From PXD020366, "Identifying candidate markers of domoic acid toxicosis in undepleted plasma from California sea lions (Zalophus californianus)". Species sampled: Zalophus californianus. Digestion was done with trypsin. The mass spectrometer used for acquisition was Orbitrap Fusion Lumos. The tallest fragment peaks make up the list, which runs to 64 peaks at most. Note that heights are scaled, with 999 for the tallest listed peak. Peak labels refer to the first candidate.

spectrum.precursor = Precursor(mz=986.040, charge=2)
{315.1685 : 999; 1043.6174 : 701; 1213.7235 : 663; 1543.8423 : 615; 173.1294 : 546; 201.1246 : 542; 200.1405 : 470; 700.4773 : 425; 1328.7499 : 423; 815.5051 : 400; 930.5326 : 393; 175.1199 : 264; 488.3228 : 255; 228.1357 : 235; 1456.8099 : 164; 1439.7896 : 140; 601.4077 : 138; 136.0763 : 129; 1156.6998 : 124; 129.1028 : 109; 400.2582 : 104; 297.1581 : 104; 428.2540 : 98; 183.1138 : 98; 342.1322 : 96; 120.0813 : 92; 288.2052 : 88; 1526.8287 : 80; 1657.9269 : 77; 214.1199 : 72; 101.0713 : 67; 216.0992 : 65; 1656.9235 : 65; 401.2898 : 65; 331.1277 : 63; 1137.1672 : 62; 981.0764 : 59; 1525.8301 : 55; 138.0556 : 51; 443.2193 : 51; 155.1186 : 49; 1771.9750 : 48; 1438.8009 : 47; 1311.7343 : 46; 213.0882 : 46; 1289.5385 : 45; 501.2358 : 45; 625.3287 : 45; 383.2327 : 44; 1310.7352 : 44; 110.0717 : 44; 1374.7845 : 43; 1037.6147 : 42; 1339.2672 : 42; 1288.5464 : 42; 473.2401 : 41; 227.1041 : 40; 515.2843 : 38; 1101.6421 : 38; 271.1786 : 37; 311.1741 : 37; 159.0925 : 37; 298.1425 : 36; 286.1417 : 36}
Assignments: immonium Q 101.0713, a2 173.1294, y1 175.1199, b2-H2O 183.1138, int. NI-CO 200.1405, b2 201.1246, int. VN 214.1199, int. SQ 216.0992, int. NI 228.1357, y2-NH3 271.1786, int. DGI 286.1417, y2 288.2052, b3-H2O 297.1581, b3-NH3 298.1425, b3 315.1685, int. SQD 331.1277, a4 400.2582, y3 401.2898, b4 428.2540, int. IDDV 443.2193, y4 488.3228, b5 515.2843, y5 601.4077, b6-H2O 625.3287, y6 700.4773, y7 815.5051, y8 930.5326, y9 1043.6174, y10 1156.6998, y11 1213.7235, y12-H2O 1310.7352, y12-NH3 1311.7343, y12 1328.7499, y13-H2O 1438.8009, y13-NH3 1439.7896, y13 1456.8099, y14-H2O 1525.8301, y14-NH3 1526.8287, y14 1543.8423, y15 1656.9235, y15 isotope 1657.9269
Best hit: TVNISQDGIIDDVISLIR
Assignment confidence: 99%
Formula: C85H147N23O30
Theoretical neutral mass: 1970.0684 Da
Backbone bonds with an ion: 16 of 17
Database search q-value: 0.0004
From protein: Complement component C9 (C9, A0A6J2E5S3)
Protein positions: 424-441
Species: Zalophus californianus
Precursor neutral mass: 1970.065 Da
Residues the ladder does not order: T1-V2